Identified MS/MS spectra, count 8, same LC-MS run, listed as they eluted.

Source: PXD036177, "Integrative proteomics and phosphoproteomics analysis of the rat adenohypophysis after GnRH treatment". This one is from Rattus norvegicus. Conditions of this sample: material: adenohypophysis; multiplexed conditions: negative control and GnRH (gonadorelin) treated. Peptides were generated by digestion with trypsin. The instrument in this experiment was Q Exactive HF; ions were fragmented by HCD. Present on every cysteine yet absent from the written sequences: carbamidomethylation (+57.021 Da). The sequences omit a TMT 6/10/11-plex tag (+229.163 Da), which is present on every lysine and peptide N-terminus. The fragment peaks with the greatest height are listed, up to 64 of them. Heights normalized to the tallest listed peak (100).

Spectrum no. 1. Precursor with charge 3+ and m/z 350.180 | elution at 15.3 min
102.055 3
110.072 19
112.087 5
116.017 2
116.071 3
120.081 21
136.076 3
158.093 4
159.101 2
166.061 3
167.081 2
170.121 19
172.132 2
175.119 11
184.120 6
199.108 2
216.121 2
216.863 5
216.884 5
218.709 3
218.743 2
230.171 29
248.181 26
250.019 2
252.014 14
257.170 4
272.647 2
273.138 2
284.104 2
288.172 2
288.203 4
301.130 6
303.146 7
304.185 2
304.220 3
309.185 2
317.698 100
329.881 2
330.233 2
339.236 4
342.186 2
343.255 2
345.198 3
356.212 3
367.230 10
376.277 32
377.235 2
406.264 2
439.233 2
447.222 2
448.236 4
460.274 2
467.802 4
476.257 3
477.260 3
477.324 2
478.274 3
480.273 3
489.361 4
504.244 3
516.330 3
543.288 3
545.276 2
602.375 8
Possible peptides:
1. GCGPCLR [90%]
Measured neutral mass: 1047.518 Da
Fragment matches:
102.055 3 ?
110.072 19 ?
112.087 5 imm R-NH3
116.017 2 ?
116.071 3 ?
120.081 21 ?
136.076 3 ?
158.093 4 y1-NH3
159.101 2 ?
166.061 3 ?
167.081 2 ?
170.121 19 ?
172.132 2 ?
175.119 11 y1
184.120 6 ?
199.108 2 ?
216.121 2 ?
216.863 5 ?
216.884 5 ?
218.709 3 ?
218.743 2 ?
230.171 29 cleaved tag
248.181 26 ?
250.019 2 ?
252.014 14 ?
257.170 4 ?
272.647 2 ?
273.138 2 ?
284.104 2 ?
288.172 2 ?
288.203 4 y2
301.130 6 ?
303.146 7 ?
304.185 2 ?
304.220 3 ?
309.185 2 ?
317.698 100 ?
329.881 2 ?
330.233 2 ?
339.236 4 ?
342.186 2 ?
343.255 2 ?
345.198 3 ?
356.212 3 ?
367.230 10 ?
376.277 32 ?
377.235 2 ?
406.264 2 ?
439.233 2 ?
447.222 2 b2
448.236 4 y3
460.274 2 ?
467.802 4 ?
476.257 3 ?
477.260 3 ?
477.324 2 ?
478.274 3 ?
480.273 3 ?
489.361 4 ?
504.244 3 b3
516.330 3 ?
543.288 3 ?
545.276 2 ?
602.375 8 ?

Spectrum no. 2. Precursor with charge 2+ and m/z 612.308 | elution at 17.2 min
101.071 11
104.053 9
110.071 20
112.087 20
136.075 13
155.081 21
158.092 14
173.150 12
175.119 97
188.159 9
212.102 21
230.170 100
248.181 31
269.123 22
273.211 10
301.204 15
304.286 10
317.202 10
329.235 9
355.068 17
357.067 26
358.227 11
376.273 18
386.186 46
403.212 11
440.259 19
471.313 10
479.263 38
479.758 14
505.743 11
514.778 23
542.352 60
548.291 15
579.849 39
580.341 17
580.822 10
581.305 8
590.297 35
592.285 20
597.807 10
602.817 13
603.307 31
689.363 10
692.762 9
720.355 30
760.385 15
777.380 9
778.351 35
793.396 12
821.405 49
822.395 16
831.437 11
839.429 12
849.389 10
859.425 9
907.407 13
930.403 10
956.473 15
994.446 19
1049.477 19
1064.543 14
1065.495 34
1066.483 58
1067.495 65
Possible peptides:
1. SGSMQTPMR [95%]
Measured neutral mass: 1222.601 Da
Fragment matches:
101.071 11 imm Q
104.053 9 imm M
110.071 20 ?
112.087 20 imm R-NH3
136.075 13 ?
155.081 21 ?
158.092 14 y1-NH3
173.150 12 ?
175.119 97 y1
188.159 9 ?
212.102 21 ?
230.170 100 cleaved tag
248.181 31 ?
269.123 22 ?
273.211 10 ?
301.204 15 ?
304.286 10 ?
317.202 10 b1
329.235 9 ?
355.068 17 ?
357.067 26 ?
358.227 11 ?
376.273 18 ?
386.186 46 y3-NH3
403.212 11 y3
440.259 19 ?
471.313 10 ?
479.263 38 ?
479.758 14 ?
505.743 11 ?
514.778 23 ?
542.352 60 ?
548.291 15 ?
579.849 39 ?
580.341 17 ?
580.822 10 ?
581.305 8 ?
590.297 35 ?
592.285 20 b4
597.807 10 ?
602.817 13 ?
603.307 31 p-H2O++
689.363 10 ?
692.762 9 ?
720.355 30 b5
760.385 15 ?
777.380 9 ?
778.351 35 ?
793.396 12 ?
821.405 49 b6
822.395 16 ?
831.437 11 ?
839.429 12 ?
849.389 10 ?
859.425 9 ?
907.407 13 y8
930.403 10 ?
956.473 15 ?
994.446 19 ?
1049.477 19 b8
1064.543 14 ?
1065.495 34 ?
1066.483 58 ?
1067.495 65 ?

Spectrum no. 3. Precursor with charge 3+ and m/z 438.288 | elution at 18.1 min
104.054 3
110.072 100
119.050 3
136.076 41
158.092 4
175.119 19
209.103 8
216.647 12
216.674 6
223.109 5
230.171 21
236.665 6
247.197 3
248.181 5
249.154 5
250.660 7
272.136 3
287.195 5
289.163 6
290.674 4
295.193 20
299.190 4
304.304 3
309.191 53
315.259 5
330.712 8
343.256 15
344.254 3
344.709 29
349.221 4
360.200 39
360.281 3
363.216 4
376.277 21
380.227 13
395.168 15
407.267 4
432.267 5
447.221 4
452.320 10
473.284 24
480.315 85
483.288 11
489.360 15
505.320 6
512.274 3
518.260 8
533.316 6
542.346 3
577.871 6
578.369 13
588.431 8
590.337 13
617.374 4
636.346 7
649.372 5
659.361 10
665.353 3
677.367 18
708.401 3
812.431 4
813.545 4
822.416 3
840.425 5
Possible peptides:
1. RNPQVLK [90%]
Measured neutral mass: 1311.842 Da
Fragment matches:
104.054 3 ?
110.072 100 ?
119.050 3 ?
136.076 41 ?
158.092 4 ?
175.119 19 ?
209.103 8 ?
216.647 12 ?
216.674 6 ?
223.109 5 ?
230.171 21 cleaved tag
236.665 6 ?
247.197 3 ?
248.181 5 ?
249.154 5 ?
250.660 7 b2++
272.136 3 ?
287.195 5 ?
289.163 6 ?
290.674 4 b3-NH3++
295.193 20 ?
299.190 4 b3++
304.304 3 ?
309.191 53 ?
315.259 5 ?
330.712 8 ?
343.256 15 ?
344.254 3 ?
344.709 29 ?
349.221 4 ?
360.200 39 ?
360.281 3 ?
363.216 4 b4++
376.277 21 y1
380.227 13 ?
395.168 15 ?
407.267 4 y5++
432.267 5 ?
447.221 4 ?
452.320 10 ?
473.284 24 ?
480.315 85 ?
483.288 11 b2-NH3
489.360 15 y2
505.320 6 ?
512.274 3 ?
518.260 8 ?
533.316 6 ?
542.346 3 ?
577.871 6 ?
578.369 13 ?
588.431 8 y3
590.337 13 ?
617.374 4 ?
636.346 7 ?
649.372 5 ?
659.361 10 ?
665.353 3 ?
677.367 18 ?
708.401 3 b4-NH3
812.431 4 ?
813.545 4 y5
822.416 3 ?
840.425 5 ?
Probable second peptide in the scan: TTTGSYIANR, 3+, precursor 438.24. Ions: 175.119 y1; 289.163 y2; 360.200 y3; 432.267 b2; 473.284 y4; 533.316 b3; 590.337 b4; 636.346 y5; 677.367 b5

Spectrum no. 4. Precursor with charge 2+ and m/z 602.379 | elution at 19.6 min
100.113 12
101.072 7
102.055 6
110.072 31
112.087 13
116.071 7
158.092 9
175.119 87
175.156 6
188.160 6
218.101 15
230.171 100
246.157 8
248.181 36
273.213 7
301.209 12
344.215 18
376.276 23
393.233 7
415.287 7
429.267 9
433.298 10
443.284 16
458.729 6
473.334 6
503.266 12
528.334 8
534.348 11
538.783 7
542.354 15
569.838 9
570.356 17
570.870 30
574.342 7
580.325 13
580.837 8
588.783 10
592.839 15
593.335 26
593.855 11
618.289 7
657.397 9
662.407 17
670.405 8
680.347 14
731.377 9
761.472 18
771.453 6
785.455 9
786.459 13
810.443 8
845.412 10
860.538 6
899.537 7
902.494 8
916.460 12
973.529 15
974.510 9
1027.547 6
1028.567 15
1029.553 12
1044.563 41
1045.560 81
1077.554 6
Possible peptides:
1. NVVQTGK [99%]
Measured neutral mass: 1202.743 Da
Fragment matches:
100.113 12 ?
101.072 7 imm Q
102.055 6 ?
110.072 31 ?
112.087 13 ?
116.071 7 ?
158.092 9 ?
175.119 87 ?
175.156 6 ?
188.160 6 ?
218.101 15 ?
230.171 100 cleaved tag
246.157 8 ?
248.181 36 ?
273.213 7 ?
301.209 12 ?
344.215 18 b1
376.276 23 y1
393.233 7 ?
415.287 7 a2
429.267 9 ?
433.298 10 y2
443.284 16 b2
458.729 6 ?
473.334 6 ?
503.266 12 ?
528.334 8 ?
534.348 11 y3
538.783 7 ?
542.354 15 b3
569.838 9 ?
570.356 17 ?
570.870 30 ?
574.342 7 ?
580.325 13 ?
580.837 8 ?
588.783 10 ?
592.839 15 ?
593.335 26 ?
593.855 11 p-NH3++
618.289 7 ?
657.397 9 ?
662.407 17 y4
670.405 8 b4
680.347 14 ?
731.377 9 ?
761.472 18 y5
771.453 6 b5
785.455 9 ?
786.459 13 ?
810.443 8 ?
845.412 10 ?
860.538 6 y6
899.537 7 ?
902.494 8 ?
916.460 12 ?
973.529 15 ?
974.510 9 ?
1027.547 6 ?
1028.567 15 ?
1029.553 12 ?
1044.563 41 ?
1045.560 81 ?
1077.554 6 ?

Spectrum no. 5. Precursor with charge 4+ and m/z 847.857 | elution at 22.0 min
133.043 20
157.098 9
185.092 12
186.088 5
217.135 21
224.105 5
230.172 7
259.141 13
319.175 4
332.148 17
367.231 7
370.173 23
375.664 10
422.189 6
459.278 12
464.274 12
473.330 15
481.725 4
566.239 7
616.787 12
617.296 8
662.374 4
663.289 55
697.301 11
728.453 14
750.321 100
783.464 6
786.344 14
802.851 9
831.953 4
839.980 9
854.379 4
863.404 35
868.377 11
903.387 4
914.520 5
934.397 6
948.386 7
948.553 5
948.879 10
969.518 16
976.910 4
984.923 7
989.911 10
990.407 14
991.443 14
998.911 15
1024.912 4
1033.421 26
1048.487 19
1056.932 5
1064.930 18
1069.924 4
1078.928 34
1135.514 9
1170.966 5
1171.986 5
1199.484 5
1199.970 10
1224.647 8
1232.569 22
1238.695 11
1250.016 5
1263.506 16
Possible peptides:
1. HSCGDGFCSRPNMCTCPSGQISPSCGSR [99%]
Measured neutral mass: 3387.399 Da
Fragment matches:
133.043 20 imm C(cam)
157.098 9 internal PS-CO
185.092 12 internal PS
186.088 5 internal GQ
217.135 21 ?
224.105 5 ?
230.172 7 cleaved tag
259.141 13 ?
319.175 4 y3
332.148 17 y6++
367.231 7 b1
370.173 23 internal PSGQ
375.664 10 y7++
422.189 6 b6++
459.278 12 ?
464.274 12 ?
473.330 15 ?
481.725 4 ?
566.239 7 y5
616.787 12 y12++
617.296 8 ?
662.374 4 ?
663.289 55 y6
697.301 11 b10++
728.453 14 ?
750.321 100 y7
783.464 6 ?
786.344 14 b5
802.851 9 b12++
831.953 4 ?
839.980 9 ?
854.379 4 ?
863.404 35 y8
868.377 11 b13++
903.387 4 ?
914.520 5 ?
934.397 6 ?
948.386 7 b14++
948.553 5 ?
948.879 10 ?
969.518 16 ?
976.910 4 ?
984.923 7 ?
989.911 10 b15-H2O++
990.407 14 b15-NH3++
991.443 14 ?
998.911 15 b15++
1024.912 4 ?
1033.421 26 ?
1048.487 19 y10
1056.932 5 ?
1064.930 18 ?
1069.924 4 b16-H2O++
1078.928 34 b16++
1135.514 9 y11
1170.966 5 b18++
1171.986 5 ?
1199.484 5 b19++
1199.970 10 ?
1224.647 8 ?
1232.569 22 y12
1238.695 11 ?
1250.016 5 ?
1263.506 16 b20++

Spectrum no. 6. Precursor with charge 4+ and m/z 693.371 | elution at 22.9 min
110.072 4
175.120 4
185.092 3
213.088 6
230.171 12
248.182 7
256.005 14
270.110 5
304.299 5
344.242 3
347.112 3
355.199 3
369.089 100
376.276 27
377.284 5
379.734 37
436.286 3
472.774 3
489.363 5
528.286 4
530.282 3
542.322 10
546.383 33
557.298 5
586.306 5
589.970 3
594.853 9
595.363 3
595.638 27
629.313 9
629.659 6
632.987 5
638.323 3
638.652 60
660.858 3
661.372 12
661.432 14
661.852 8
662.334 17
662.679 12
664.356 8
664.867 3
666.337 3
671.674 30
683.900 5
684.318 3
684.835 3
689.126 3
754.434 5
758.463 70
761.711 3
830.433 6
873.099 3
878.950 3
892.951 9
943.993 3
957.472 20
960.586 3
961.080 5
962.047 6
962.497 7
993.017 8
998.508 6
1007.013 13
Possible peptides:
1. RDCAVKPCHSDEVPDGIK [99%]
Measured neutral mass: 2769.455 Da
Fragment matches:
110.072 4 imm H
175.120 4 ?
185.092 3 internal PD-CO
213.088 6 internal PD
230.171 12 cleaved tag
248.182 7 ?
256.005 14 ?
270.110 5 internal PDG
304.299 5 ?
344.242 3 ?
347.112 3 ?
355.199 3 ?
369.089 100 ?
376.276 27 y1
377.284 5 ?
379.734 37 y5++
436.286 3 ?
472.774 3 ?
489.363 5 y2
528.286 4 b9+++
530.282 3 ?
542.322 10 ?
546.383 33 y3
557.298 5 b10+++
586.306 5 y9-NH3++
589.970 3 ?
594.853 9 b6++
595.363 3 ?
595.638 27 b11+++
629.313 9 ?
629.659 6 ?
632.987 5 ?
638.323 3 ?
638.652 60 b12+++
660.858 3 ?
661.372 12 ?
661.432 14 ?
661.852 8 ?
662.334 17 ?
662.679 12 ?
664.356 8 ?
664.867 3 ?
666.337 3 ?
671.674 30 b13+++
683.900 5 ?
684.318 3 ?
684.835 3 ?
689.126 3 ?
754.434 5 ?
758.463 70 y5
761.711 3 ?
830.433 6 ?
873.099 3 ?
878.950 3 ?
892.951 9 b11++
943.993 3 ?
957.472 20 b12++
960.586 3 ?
961.080 5 ?
962.047 6 ?
962.497 7 ?
993.017 8 ?
998.508 6 b13-NH3++
1007.013 13 b13++

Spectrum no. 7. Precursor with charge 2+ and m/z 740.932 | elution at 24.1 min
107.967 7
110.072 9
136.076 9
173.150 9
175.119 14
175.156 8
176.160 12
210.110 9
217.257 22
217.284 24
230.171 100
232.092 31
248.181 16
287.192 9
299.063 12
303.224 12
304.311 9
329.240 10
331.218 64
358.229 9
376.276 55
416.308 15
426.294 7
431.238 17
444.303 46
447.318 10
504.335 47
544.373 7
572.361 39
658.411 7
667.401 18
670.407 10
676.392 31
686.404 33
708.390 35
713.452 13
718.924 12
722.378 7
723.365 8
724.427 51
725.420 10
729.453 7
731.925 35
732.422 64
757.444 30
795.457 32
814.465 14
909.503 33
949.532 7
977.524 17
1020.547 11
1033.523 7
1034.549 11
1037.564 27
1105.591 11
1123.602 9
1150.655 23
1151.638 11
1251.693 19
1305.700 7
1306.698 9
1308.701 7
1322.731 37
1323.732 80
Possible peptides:
1. TIQNAGYGAK [99%]
Measured neutral mass: 1479.849 Da
Fragment matches:
107.967 7 ?
110.072 9 ?
136.076 9 imm Y
173.150 9 ?
175.119 14 ?
175.156 8 ?
176.160 12 ?
210.110 9 ?
217.257 22 ?
217.284 24 ?
230.171 100 cleaved tag
232.092 31 ?
248.181 16 ?
287.192 9 ?
299.063 12 ?
303.224 12 a1
304.311 9 ?
329.240 10 ?
331.218 64 b1
358.229 9 ?
376.276 55 y1
416.308 15 a2
426.294 7 b2-H2O
431.238 17 ?
444.303 46 b2
447.318 10 y2
504.335 47 y3
544.373 7 a3
572.361 39 b3
658.411 7 a4
667.401 18 y4
670.407 10 ?
676.392 31 ?
686.404 33 b4
708.390 35 ?
713.452 13 ?
718.924 12 ?
722.378 7 ?
723.365 8 ?
724.427 51 y5
725.420 10 ?
729.453 7 a5
731.925 35 p-H2O++
732.422 64 p-NH3++
757.444 30 b5
795.457 32 y6
814.465 14 b6
909.503 33 y7
949.532 7 a7
977.524 17 b7
1020.547 11 ?
1033.523 7 ?
1034.549 11 b8
1037.564 27 y8
1105.591 11 b9
1123.602 9 ?
1150.655 23 y9
1151.638 11 ?
1251.693 19 ?
1305.700 7 ?
1306.698 9 ?
1308.701 7 ?
1322.731 37 ?
1323.732 80 ?

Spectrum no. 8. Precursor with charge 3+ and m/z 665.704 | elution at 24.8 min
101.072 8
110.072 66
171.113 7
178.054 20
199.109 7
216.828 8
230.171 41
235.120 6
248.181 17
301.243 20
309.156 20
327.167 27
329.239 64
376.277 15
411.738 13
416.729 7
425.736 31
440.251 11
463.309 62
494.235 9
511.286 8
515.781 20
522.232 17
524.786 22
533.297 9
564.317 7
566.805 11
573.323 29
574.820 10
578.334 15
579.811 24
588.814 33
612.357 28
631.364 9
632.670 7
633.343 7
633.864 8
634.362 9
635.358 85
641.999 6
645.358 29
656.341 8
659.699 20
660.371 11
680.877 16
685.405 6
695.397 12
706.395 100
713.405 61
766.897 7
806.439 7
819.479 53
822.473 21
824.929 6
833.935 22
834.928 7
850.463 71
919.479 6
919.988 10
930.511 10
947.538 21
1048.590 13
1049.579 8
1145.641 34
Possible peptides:
1. VPGETHPTQLAGDSK [99%]
Measured neutral mass: 1994.090 Da
Fragment matches:
101.072 8 imm Q
110.072 66 imm H
171.113 7 internal PT-CO
178.054 20 ?
199.109 7 internal PT
216.828 8 ?
230.171 41 cleaved tag
235.120 6 internal HP
248.181 17 ?
301.243 20 a1
309.156 20 internal PTQ-H2O
327.167 27 internal PTQ
329.239 64 b1
376.277 15 y1
411.738 13 ?
416.729 7 b6-H2O++
425.736 31 b6++
440.251 11 internal PTQL
463.309 62 y2
494.235 9 ?
511.286 8 internal PTQLA
515.781 20 b8-H2O++
522.232 17 internal PGETH
524.786 22 b8++
533.297 9 ?
564.317 7 y9-H2O++
566.805 11 ?
573.323 29 y9++
574.820 10 ?
578.334 15 y3
579.811 24 b9-H2O++
588.814 33 b9++
612.357 28 b4
631.364 9 ?
632.670 7 ?
633.343 7 y10-NH3++
633.864 8 ?
634.362 9 ?
635.358 85 y4
641.999 6 ?
645.358 29 b10++
656.341 8 ?
659.699 20 p-H2O+++
660.371 11 ?
680.877 16 b11++
685.405 6 a5
695.397 12 b5-H2O
706.395 100 y5
713.405 61 b5
766.897 7 b13++
806.439 7 ?
819.479 53 y6
822.473 21 a6
824.929 6 y14-H2O++
833.935 22 y14++
834.928 7 ?
850.463 71 b6
919.479 6 ?
919.988 10 ?
930.511 10 y7-NH3
947.538 21 y7
1048.590 13 y8
1049.579 8 ?
1145.641 34 y9